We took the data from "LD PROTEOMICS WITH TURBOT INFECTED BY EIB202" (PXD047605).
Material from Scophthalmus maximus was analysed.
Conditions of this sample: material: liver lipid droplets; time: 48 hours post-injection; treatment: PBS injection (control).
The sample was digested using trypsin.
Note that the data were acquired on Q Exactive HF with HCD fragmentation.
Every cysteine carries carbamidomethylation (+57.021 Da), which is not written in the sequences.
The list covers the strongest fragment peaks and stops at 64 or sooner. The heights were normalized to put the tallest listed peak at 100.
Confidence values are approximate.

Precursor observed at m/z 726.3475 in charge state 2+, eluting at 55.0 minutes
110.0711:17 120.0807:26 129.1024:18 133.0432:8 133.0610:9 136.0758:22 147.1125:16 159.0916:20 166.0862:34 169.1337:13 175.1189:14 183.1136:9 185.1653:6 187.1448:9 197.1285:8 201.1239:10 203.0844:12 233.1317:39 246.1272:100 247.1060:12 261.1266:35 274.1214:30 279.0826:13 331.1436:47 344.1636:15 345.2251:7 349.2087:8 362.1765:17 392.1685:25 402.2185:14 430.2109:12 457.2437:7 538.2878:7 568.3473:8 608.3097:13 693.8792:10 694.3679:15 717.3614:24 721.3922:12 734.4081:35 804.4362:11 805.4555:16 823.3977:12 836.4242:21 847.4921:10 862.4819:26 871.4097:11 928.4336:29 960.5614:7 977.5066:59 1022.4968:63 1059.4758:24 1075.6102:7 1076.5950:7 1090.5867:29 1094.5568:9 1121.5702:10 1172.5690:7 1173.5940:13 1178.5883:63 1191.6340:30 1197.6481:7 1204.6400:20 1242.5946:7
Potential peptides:
1. CIGVWDLCVTTK	strong
Modifications: only the fixed ones
Chemical formula: C63H102N16O19S2
Matched intensity: 38%
Bonds covered: 8 of 11
Ion assignments:
147.1125	y1
349.2087	y3
608.3097	y5
721.3922	y6
836.4242	y7
1022.4968	y8
1121.5702	y9
1178.5883	y10
274.1214	b2
331.1436	b3
430.2109	b4
129.1024	y1-H2O
133.0432	a1
246.1272	a2
402.2185	a4
717.3614	precursor-H2O^2+
159.0916	imm(W)
Likely interfering peptide: M(ox)MLMGPMTGFYR (2+), giving y1 175.1189, b2 279.0826, b3 392.1685, y7 871.4097, y8 928.4336, y9 1059.4758